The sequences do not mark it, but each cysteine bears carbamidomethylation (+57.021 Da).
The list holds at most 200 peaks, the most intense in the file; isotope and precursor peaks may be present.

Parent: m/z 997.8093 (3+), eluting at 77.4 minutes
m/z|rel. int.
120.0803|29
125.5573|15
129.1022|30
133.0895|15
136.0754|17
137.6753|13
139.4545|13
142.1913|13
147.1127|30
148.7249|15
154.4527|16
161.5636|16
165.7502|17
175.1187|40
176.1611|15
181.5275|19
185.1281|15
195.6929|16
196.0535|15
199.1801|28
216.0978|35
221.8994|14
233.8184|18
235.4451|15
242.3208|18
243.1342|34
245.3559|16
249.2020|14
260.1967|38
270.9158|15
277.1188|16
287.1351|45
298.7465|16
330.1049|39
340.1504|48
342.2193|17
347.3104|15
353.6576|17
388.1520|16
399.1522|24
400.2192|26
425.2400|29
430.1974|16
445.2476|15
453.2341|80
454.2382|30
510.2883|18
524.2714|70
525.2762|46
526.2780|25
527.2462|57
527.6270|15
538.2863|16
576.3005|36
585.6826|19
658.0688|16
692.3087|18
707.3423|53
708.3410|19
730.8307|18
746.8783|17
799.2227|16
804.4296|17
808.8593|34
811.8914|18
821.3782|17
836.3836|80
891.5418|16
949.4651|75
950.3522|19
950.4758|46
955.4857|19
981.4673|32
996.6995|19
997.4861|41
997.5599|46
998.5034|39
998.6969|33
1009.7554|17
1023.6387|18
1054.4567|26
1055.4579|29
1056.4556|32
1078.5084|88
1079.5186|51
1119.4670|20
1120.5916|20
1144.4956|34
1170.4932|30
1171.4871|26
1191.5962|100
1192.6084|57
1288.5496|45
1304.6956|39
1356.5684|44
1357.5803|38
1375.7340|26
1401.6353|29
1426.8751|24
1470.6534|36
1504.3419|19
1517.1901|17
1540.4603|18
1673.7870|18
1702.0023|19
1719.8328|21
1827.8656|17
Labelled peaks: 147.1127 is y1 +K, 260.1967 is y2 +L, 576.3005 is y5 +NSD, 707.3423 is y6 +M, 836.3836 is y7 +E, 949.4651 is y8 +L, 1078.5084 is y9 +E, 1191.5962 is y10 +L, 1304.6956 is y11 +L, 1375.7340 is y12 +A, 399.1522 is b4, 527.2462 is b5 +K, 1144.4956 is b10, 1288.5496 is b12 +SG, 1401.6353 is b13 +I, 808.8593 is b15²⁺ +SQ, 129.1022 is y1-H2O, 692.3087 is b13-H2O²⁺, 1470.6534 is b14-H2O, 287.1351 is int(SQA), 400.2192 is int(ISQA), 430.1974 is int(N(deam)GEK), 120.0803 is F immonium, 708.3410 is y6+i, 950.4758 is y8+i, 1079.5186 is y9+i, 1192.6084 is y10+i
Best candidate: PN(deam)GEKPDEFESGISQALLELEMNSDLK, 0.99
Molecular formula: C128H203N31O49S
Monoisotopic mass: 2990.4067 Da
Mass error: -0.2 ppm
Bond coverage: 15 of 26
From protein: Small ribosomal subunit protein eS7 (RPS7, P62081)
Residues: 11-37

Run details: The biological material was derived from Homo sapiens. Sample details: clinical group: histologically normal; time: adult; material: monocytes; extract: basic reversed-phase peptide fractionation; method: basic reversed-phase fractionation, LTQ Orbitrap Elite; fraction: 08. The enzyme used for digestion was trypsin. Dissociation method: HCD.